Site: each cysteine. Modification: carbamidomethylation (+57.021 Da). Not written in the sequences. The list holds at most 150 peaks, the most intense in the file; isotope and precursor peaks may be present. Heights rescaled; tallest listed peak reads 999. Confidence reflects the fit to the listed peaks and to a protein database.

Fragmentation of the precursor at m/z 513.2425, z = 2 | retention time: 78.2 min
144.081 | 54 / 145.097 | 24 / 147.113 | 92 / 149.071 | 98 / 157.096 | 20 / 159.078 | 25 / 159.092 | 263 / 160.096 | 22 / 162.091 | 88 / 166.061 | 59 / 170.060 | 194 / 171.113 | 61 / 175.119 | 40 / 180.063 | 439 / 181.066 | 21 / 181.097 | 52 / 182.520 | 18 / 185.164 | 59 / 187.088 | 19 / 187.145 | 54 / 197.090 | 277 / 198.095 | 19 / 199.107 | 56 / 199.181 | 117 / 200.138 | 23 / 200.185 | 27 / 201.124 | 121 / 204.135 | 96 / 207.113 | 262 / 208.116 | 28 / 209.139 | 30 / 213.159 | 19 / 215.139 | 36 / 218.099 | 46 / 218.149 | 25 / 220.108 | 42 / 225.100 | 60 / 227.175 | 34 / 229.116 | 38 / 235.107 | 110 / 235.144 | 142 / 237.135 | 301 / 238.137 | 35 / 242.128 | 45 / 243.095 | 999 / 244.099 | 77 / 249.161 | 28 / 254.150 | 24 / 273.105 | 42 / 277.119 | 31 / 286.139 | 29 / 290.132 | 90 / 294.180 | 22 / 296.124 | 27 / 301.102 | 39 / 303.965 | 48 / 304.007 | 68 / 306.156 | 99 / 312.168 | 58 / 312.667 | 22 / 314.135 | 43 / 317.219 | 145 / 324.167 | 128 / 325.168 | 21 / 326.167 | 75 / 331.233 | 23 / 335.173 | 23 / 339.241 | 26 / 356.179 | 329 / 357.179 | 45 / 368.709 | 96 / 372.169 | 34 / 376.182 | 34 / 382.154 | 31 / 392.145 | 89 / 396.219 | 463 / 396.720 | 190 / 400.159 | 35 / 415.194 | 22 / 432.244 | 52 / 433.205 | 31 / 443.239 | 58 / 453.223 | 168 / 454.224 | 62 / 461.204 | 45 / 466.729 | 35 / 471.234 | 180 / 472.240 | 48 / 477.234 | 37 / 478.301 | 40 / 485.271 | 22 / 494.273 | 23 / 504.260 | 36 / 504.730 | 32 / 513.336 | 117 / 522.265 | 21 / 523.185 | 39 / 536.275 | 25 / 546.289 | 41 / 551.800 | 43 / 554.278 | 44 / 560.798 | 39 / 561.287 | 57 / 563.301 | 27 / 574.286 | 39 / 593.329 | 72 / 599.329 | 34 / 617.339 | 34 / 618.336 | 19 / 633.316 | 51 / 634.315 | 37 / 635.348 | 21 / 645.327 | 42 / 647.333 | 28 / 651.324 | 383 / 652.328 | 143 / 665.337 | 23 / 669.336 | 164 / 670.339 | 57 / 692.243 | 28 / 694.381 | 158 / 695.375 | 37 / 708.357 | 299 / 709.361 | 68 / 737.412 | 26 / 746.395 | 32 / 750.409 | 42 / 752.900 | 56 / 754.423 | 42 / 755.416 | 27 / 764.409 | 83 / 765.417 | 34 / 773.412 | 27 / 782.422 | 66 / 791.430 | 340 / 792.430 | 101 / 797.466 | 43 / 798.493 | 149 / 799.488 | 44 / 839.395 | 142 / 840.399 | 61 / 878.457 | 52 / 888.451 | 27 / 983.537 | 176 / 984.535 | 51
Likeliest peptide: WMFEDIGK (probable)
Chemical formula: C48H68N10O13S; Monoisotopic mass: 1024.4688 Da; Cleavages seen: 7 of 7; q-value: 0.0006; Observed mass: 1024.470 Da; Residues whose order the peaks leave open: none
Peak identities: y1 (147.113), y2 (204.135), y3 (317.219), y4 (432.244), y5 (561.287), y6 (708.357), y7 (839.395), a2 (290.132), precursor-NH3 2+ (504.730), Imm-W (159.092), Imm-W isotope (160.096), y6 isotope (709.361), y7 isotope (840.399)

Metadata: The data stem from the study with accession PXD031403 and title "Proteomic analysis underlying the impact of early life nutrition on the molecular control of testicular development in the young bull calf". Derived from Bos taurus. Sample details: material: testes parenchyma. Proteolysis was carried out with trypsin. Recorded with HCD fragmentation (instrument: Q Exactive).